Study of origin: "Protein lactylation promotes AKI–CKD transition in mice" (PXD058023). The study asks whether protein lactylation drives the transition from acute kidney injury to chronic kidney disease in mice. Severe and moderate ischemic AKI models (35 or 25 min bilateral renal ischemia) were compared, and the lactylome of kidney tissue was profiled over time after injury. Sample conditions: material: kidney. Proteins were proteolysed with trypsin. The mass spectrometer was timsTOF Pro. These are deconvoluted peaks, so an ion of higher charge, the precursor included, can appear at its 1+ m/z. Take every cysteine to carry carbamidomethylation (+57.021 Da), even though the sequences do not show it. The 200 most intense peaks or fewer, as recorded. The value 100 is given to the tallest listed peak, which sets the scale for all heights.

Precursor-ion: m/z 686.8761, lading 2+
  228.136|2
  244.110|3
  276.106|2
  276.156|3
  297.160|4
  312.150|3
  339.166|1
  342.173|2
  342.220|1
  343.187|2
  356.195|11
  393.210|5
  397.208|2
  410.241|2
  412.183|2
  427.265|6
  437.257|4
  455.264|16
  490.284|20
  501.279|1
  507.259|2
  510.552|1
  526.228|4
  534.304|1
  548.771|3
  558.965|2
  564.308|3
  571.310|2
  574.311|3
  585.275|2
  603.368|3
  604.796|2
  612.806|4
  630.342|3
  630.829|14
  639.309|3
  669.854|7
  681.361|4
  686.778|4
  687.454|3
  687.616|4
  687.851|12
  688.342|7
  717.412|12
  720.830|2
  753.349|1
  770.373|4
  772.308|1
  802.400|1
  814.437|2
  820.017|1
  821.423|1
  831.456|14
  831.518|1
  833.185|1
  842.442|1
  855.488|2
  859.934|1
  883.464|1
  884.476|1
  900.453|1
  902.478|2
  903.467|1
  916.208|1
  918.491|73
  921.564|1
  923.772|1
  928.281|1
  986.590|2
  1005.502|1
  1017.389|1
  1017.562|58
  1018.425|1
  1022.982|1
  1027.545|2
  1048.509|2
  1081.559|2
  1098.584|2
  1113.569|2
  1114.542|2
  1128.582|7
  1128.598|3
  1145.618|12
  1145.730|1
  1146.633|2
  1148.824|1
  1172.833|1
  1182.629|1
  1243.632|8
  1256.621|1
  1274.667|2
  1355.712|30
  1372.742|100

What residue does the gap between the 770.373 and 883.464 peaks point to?
gap=113.091; residue=leucine or isoleucine (L/I); residue mass=113.084

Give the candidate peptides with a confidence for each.
LNQVSNNIK[hydroxyisobutyryl]EK - high, 90%

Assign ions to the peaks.
mz,ion
228.136,b2
276.156,y2
339.166,b3-NH3
356.195,b3
427.265,a4
437.257,b4-H2O
455.264,b4
490.284,y3
564.308,y9-H2O++
571.310,internal NIK[hydroxyisobutyryl]E
603.368,y4
630.342,y10++
639.309,b6-NH3
717.412,y5
753.349,b7-NH3
770.373,b7
814.437,y6-NH3
831.456,y6
883.464,b8
918.491,y7
1017.562,y8
1128.582,y9-NH3
1145.618,y9
1372.742,prec

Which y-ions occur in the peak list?
y2, y3, y4, y5, y6, y7, y8, y9 and y10.

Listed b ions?
b2, b3, b4, b7 and b8.

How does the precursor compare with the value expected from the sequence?
Against the calculated m/z of 686.8752, the error is +1.3 ppm.